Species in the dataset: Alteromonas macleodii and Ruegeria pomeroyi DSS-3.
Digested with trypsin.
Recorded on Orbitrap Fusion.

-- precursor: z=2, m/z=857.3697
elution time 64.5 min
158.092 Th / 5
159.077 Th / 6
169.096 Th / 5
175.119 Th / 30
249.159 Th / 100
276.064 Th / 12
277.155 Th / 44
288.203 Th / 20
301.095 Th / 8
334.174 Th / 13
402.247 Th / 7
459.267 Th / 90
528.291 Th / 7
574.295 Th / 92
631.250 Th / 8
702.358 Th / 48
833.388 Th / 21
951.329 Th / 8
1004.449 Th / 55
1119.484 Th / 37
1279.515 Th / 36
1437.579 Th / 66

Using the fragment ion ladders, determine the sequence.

The precursor m/z of 857.3697 at charge 2+ translates to a neutral mass of 1712.725 Da.

With water plus a proton (19.018) as the starting point, the y ladder from the C-terminus reads:
y1 175.119: +156.101 = R
y2 288.203: +113.084 = L/I
y3 402.247: +114.044 = N
y4 459.267: +57.020 = G
y5 574.295: +115.028 = perhaps D
y6 702.358: +128.063 = Q
y7 833.388: +131.030 = M
y9 1004.449: +171.061 = a gap that may be G + N (this step gives no order)
y10 1119.484: +115.035 = D
y11 1279.515: +160.031 = C(+57.02)
y13 1437.579: +158.064 = a gap that may be A + S, or G + T (this step gives no order)
Taking the last y ion from MH+ leaves 276.15 = a gap that may be L/I + Y (this step gives no order)

b ions read from the N-terminal end; the starting point is a proton (1.007):
b2 277.155: +276.148 = a gap that may be L/I + Y (this step gives no order)
b3 334.174: +57.019 = G

Between the cleavages of b 334.174 and y 1279.515, by the precursor mass: 101.05 = T

Putting the steps together: [276.148 Da]GTC[+57.0215]D[171.061 Da]MQ[115.028 Da]GNLR. This is not a full sequence. Leu and Ile weigh the same, so both are written L.

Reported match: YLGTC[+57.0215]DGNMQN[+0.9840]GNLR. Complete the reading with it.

The gap of 276.148 is YL, calculated 276.147.
The gap of 171.061 is GN, calculated 171.064.
The gap of 115.028 is N[+0.9840], calculated 115.027.
Whole peptide: calculated 1712.725 Da, measured 1712.725.

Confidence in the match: very high, 98%
Ions assigned: 158.092 (y1-17); 159.077 (int(GT)); 175.119 (y1); 249.159 (a2); 276.064 (int(C[+57.0215]D)); 277.155 (b2); 288.203 (y2); 334.174 (b3); 402.247 (y3); 459.267 (y4); 574.295 (y5); 631.250 (y11-18^2); 702.358 (y6); 833.388 (y7); 1004.449 (y9); 1119.484 (y10); 1279.515 (y11); 1437.579 (y13)